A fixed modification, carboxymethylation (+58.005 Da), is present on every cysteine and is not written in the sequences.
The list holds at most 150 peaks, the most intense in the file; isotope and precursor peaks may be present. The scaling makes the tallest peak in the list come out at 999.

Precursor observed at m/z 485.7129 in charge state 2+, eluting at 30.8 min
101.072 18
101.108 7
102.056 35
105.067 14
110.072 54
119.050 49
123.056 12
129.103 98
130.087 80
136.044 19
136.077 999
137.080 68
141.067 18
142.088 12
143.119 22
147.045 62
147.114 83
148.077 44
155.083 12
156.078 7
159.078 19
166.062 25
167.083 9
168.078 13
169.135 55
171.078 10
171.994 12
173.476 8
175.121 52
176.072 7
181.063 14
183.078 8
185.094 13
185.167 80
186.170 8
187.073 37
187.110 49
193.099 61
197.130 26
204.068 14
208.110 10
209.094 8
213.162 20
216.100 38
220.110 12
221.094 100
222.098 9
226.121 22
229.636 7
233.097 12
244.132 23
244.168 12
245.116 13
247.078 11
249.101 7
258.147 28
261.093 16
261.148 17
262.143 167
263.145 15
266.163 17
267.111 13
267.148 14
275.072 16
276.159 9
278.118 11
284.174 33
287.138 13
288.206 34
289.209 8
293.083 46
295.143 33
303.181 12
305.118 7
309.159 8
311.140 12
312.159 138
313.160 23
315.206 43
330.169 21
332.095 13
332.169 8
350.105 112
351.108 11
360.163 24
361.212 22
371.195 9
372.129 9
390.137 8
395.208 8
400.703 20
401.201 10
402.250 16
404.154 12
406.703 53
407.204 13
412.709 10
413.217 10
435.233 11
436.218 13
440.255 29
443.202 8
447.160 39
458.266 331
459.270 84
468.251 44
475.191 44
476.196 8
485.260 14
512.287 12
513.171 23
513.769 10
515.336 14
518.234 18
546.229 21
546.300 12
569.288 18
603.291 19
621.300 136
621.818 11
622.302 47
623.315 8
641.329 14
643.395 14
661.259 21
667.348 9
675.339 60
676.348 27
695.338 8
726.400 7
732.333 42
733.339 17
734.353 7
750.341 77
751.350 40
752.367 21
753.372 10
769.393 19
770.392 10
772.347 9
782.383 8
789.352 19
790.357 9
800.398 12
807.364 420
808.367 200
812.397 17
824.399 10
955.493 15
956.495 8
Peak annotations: 147.114 y1 +K, 262.143 y2 +D, 361.212 y3 +V, 458.266 y4 +P, 229.636 y4^2, 621.300 y5 +M[+31.9898], 750.341 y6 +E, 807.364 y7 +G, 221.094 b2 +YG, 513.171 b4 +EM[+31.9898], 129.103 y1-H2O, 130.087 y1-NH3, 244.132 y2-H2O, 245.116 y2-NH3, 440.255 y4-H2O, 603.291 y5-H2O, 732.333 y6-H2O, 789.352 y7-H2O, 193.099 a2, 159.078 int(GE-CO), 169.135 int(PV-CO), 187.073 int(GE), 197.130 int(PV), 233.097 int(M[+31.9898]P-CO), 261.093 int(M[+31.9898]P), 275.072 int(EM[+31.9898]-H2O), 293.083 int(EM[+31.9898]), 312.159 int(PVD), 332.095 int(GEM[+31.9898]-H2O), 350.105 int(GEM[+31.9898]), 360.163 int(M[+31.9898]PV), 372.129 int(EM[+31.9898]P-H2O), 390.137 int(EM[+31.9898]P), 447.160 int(GEM[+31.9898]P), 475.191 int(M[+31.9898]PVD), 101.108 imm(K), 102.056 imm(E), 136.077 imm(Y), 137.080 imm(Y)+i, 222.098 b2+i, 263.145 y2+i, 313.160 int(PVD)+i, 351.108 int(GEM[+31.9898])+i, 459.270 y4+i, 476.196 int(M[+31.9898]PVD)+i, 622.302 y5+i, 733.339 y6-H2O+i, 751.350 y6+i, 790.357 y7-H2O+i, 808.367 y7+i
Proposed peptide: YGEM[+31.9898]PVDK (0.90)
PTMs: dioxidation on M4 | Chemical formula: C41H63N9O16S | Error: -0.1 ppm | Share of listed intensity explained: 68% | Cleavages seen: 7 of 7 | Taxon: Sus scrofa | Precursor neutral mass: 969.411 Da

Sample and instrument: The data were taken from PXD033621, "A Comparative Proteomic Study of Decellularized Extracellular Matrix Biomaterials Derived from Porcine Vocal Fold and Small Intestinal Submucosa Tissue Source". Species: Sus scrofa. Sample conditions: material: small intestinal submucosa; treatment: decellularized (commercial). The digesting enzyme was trypsin. The spectra were recorded on Orbitrap Fusion.